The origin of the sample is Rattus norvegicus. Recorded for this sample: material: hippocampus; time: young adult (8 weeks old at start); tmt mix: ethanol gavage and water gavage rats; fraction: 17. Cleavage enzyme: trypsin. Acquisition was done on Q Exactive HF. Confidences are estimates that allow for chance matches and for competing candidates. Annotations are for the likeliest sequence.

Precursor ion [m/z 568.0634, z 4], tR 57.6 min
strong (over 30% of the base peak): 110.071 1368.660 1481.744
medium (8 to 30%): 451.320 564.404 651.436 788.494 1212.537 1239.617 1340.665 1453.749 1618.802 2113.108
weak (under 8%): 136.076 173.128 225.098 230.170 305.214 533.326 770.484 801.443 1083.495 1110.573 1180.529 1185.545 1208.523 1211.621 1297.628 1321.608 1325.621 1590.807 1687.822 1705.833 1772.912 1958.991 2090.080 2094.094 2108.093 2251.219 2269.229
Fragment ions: [(451.320, "y1 +K(+304.21)"), (564.404, "y2 +L"), (651.436, "y3 +S"), (788.494, "y4 +H"), (533.326, "b2 +(+304.21)-LD"), (1110.573, "b6"), (1239.617, "b7 +E"), (1368.660, "b8 +E"), (1481.744, "b9 +I"), (1618.802, "b10 +H"), (1705.833, "b11 +S"), (770.484, "y4-H2O"), (801.443, "b4-NH3"), (1687.822, "b11-H2O"), (1211.621, "a7"), (1340.665, "a8"), (1453.749, "a9"), (1590.807, "a10"), (2269.229, "p"), (225.098, "int HS"), (110.071, "immonium H"), (136.076, "immonium Y"), (305.214, "intact tag")]
Peptide call: (+304.21)-LDREYEEEIHSLK(+304.21) - 99%
Mods: a TMTpro tag on the N-terminus and a TMTpro tag on K13
Molecular formula: C88[13C]14H163N21[15N]4O32
Theoretical neutral mass: 2268.2247 Da
Precursor error: -0.1 ppm
Matched intensity: 83%
Bonds covered: 8 of 12
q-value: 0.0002